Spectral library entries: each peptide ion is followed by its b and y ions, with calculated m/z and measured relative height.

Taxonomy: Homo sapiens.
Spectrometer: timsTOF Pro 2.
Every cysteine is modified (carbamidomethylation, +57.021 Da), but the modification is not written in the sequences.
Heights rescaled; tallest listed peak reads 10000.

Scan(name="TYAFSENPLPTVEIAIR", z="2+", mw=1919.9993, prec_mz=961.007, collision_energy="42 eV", mass_to_charge=[265.118, 288.203, 336.155, 359.240, 472.324, 483.224, 570.256, 601.367, 699.298, 700.435, 813.341, 898.536, 910.394, 1011.620, 1023.478, 1108.672, 1120.531, 1221.579, 1222.715, 1351.758, 1438.790, 1449.690], RelativeIntensity=[2106, 2896, 9912, 5879, 6401, 5703, 2720, 3508, 2544, 1930, 4736, 10000, 2280, 3684, 1930, 4299, 877, 1842, 4648, 1842, 5527, 1842], label=["b2", "y2", "b3", "y3", "y4", "b4", "b5", "y5", "b6", "y6", "b7", "y8", "b8", "y9", "b9", "y10", "b10", "b11", "y11", "y12", "y13", "b13"])

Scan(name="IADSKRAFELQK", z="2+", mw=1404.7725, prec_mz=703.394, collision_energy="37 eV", mass_to_charge=[275.171, 387.187, 388.255, 517.298, 671.383, 742.421, 889.489, 891.505, 1018.532, 1019.600, 1131.616, 1259.674], RelativeIntensity=[6777, 10000, 4111, 2778, 1444, 5776, 5332, 2888, 5444, 2333, 2222, 1222], label=["y2", "b4", "y3", "y4", "b6", "b7", "b8", "y7", "b9", "y8", "b10", "b11"])

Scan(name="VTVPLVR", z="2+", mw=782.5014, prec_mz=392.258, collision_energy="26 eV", mass_to_charge=[274.187, 387.271, 484.324, 583.393, 684.440], RelativeIntensity=[199, 2052, 10000, 2450, 1932], label=["y2", "y3", "y4", "y5", "y6"])